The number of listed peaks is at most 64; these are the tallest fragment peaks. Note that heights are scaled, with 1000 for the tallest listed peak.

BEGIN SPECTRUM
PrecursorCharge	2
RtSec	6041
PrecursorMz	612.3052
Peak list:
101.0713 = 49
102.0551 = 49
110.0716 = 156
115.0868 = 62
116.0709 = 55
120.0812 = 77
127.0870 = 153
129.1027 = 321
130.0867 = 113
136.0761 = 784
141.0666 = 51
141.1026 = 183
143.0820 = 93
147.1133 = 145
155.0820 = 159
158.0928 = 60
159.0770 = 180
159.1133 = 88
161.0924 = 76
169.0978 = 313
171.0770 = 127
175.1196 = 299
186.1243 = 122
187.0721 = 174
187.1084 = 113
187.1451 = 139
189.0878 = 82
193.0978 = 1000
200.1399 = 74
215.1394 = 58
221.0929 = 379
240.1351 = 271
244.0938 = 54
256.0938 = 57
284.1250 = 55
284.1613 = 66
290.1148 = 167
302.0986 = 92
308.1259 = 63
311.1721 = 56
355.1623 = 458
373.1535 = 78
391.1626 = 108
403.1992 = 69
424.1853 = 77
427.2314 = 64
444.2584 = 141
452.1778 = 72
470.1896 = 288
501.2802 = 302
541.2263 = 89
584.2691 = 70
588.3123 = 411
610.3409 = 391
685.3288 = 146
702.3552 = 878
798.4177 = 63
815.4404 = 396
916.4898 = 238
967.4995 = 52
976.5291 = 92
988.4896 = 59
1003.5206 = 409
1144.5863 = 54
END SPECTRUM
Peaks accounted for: y1 +R = 175.1196 | y4 +PAT = 444.2584 | y5 +G = 501.2802 | y6 +S = 588.3123 | y7 +N = 702.3552 | y8 +L = 815.4404 | y9 +T = 916.4898 | y10 +S = 1003.5206 | b2 +GY = 221.0929 | b3 +S = 308.1259 | y1-NH3 = 158.0928 | y4-NH3 = 427.2314 | y7-NH3 = 685.3288 | y8-NH3 = 798.4177 | b3-H2O = 290.1148 | b4-H2O = 391.1626 | a2 = 193.0978 | int GP-CO = 127.0870 | int PA-CO = 141.1026 | int GP = 155.0820 | int ST-CO = 161.0924 | int PA = 169.0978 | int ST-H2O = 171.0770 | int TL-CO = 187.1451 | int ST = 189.0878 | int TL = 215.1394 | immonium Y = 136.0761
Peptide call: GYSTLNSGPATR, 99%
Modifications: none
Calculated monoisotopic mass: 1222.5942 Da
Precursor error: +1.3 ppm
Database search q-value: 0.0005
Order taken from the database: G1-Y2, P9-T11

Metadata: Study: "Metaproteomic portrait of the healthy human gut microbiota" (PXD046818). Conditions of this sample: organism: human gut metagenome; material: feces; clinical group: healthy. Cleaved with trypsin. Acquisition details: instrument orbitrap, fragmentation HCD.